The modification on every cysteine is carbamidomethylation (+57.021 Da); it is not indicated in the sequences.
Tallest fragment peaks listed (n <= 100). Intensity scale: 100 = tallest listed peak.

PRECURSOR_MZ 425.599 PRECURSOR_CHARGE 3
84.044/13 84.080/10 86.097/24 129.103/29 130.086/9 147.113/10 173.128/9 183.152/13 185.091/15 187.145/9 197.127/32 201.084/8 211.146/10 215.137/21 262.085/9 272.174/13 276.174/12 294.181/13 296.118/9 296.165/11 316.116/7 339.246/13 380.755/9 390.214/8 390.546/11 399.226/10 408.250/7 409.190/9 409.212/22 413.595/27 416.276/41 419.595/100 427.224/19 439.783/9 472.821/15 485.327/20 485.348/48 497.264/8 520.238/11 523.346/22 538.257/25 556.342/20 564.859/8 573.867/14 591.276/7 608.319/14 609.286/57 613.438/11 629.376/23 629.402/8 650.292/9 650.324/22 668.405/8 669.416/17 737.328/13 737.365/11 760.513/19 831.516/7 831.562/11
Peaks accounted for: y1+ +K at 147.113; y4+ +PIK at 485.348; y5+ +K at 613.438; y6+ +F at 760.513; y6++ at 380.755; y7++ +A at 416.276; y8++ +L at 472.821; y9++ +T at 523.346; y10++ +T at 573.867; y1-H2O+ at 129.103; y1-NH3+ at 130.086; y10-H2O++ at 564.859; b4-NH3+ at 427.224; b5-H2O+ at 497.264; precursor-H2O+++ at 419.595; imm Q-NH3 at 84.044; imm K-NH3 at 84.080; imm L/I at 86.097
Call: QTTLAFKPIKK (very high)
PTMs: none
Elemental formula: C60H103N15O15
Monoisotopic mass: 1273.7758 Da
Bond coverage: 8 of 10
Protein match: DNA topoisomerase 2-alpha (TOP2A, P11388)
Position in protein: 1277-1287
Neutral mass: 1273.775 Da
Residues the ladder does not order: P8-K10

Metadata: The sample originates from Homo sapiens. Shotgun proteome profiling of a human induced pluripotent stem cell line using a long monolithic silica C18 column without prefractionation. Replicate injections were measured to build a protein database; no experimental comparison is designed. Sample conditions: material: induced pluripotent stem cells; strain: 32R1-P32. Cleavage enzyme: trypsin. Analysis was carried out on TripleTOF 5600.